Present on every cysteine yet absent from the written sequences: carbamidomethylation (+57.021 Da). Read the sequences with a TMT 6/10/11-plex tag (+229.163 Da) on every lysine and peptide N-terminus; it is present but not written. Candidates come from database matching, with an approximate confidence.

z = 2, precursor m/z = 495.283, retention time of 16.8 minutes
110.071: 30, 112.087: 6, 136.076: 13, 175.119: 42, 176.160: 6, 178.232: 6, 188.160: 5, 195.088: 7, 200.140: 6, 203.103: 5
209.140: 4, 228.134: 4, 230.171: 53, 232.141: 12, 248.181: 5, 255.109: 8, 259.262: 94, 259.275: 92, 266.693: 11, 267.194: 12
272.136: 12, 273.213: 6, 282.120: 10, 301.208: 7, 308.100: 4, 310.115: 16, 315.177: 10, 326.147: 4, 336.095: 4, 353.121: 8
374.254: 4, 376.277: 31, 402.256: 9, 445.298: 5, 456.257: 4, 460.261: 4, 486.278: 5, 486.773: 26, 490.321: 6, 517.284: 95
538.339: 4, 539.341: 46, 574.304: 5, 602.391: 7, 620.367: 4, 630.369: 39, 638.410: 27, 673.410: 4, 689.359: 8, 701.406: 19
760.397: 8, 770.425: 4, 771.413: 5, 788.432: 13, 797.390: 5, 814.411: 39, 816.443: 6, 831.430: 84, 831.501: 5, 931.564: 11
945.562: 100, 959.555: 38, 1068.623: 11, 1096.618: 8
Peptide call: ATDIANR
Reliability: secure, 99%
Molecular formula: C38[13C]4H73N12[15N]O14
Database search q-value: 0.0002
Protein's organism: Bacillus subtilis
Observed mass: 988.551 Da
Fragment annotation: 112.087 (immonium R-17) | 175.119 (y1) | 230.171 (tag ion) | 272.136 (y2-17) | 273.213 (a1) | 301.208 (b1) | 402.256 (b2) | 456.257 (y4-17) | 486.278 (parent-18(2+)) | 486.773 (parent-17(2+)) | 517.284 (b3) | 630.369 (b4) | 673.410 (a5) | 689.359 (y6) | 701.406 (b5)

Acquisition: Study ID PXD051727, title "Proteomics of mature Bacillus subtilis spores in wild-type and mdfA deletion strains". The sample material stems from Bacillus subtilis PY79. The enzyme used for digestion was trypsin. Source instrument: Orbitrap Fusion.